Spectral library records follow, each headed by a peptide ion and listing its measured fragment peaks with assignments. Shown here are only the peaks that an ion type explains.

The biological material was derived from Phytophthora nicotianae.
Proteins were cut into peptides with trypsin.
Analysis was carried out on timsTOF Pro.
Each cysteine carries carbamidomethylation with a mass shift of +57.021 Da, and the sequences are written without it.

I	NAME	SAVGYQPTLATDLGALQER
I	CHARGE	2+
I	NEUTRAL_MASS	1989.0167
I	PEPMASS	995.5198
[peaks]
478.228 ... 3 b5
545.304 ... 1 y4
578.297 ... 1 a6
588.280 ... 2 b6-H2O
606.291 ... 10 b6
673.360 ... 2 y6
786.447 ... 1 y7
901.471 ... 2 y8
917.474 ... 3 b9
1002.526 ... 3 y9
1073.563 ... 5 y10
1384.751 ... 12 y13
1512.808 ... 5 y14
1732.859 ... 5 y16
1831.935 ... 7 y17
1990.031 ... 100 prec
Match probability: 99%

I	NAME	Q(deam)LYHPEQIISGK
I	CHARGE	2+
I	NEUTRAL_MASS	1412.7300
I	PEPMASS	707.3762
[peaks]
404.249 ... 1 y4
515.263 ... 2 a4
525.242 ... 1 b4-H2O
543.257 ... 5 b4
586.315 ... 2 y10++
871.493 ... 18 y8
897.418 ... 2 b7
1008.546 ... 7 y9
1010.514 ... 1 b8
1123.589 ... 2 b9
1171.606 ... 1 y10
1413.739 ... 100 prec
Match probability: 98%

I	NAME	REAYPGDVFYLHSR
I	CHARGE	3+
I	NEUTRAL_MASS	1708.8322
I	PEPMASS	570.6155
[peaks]
270.111 ... 3 int. PGD
461.247 ... 1 y7++
512.302 ... 2 y4
516.249 ... 2 int. PGDVF
675.358 ... 5 y5
679.314 ... 2 int. PGDVFY
822.433 ... 7 y6
921.495 ... 3 y7
1093.554 ... 11 y9
1190.595 ... 100 y10
1424.714 ... 4 y12
Match probability: 99%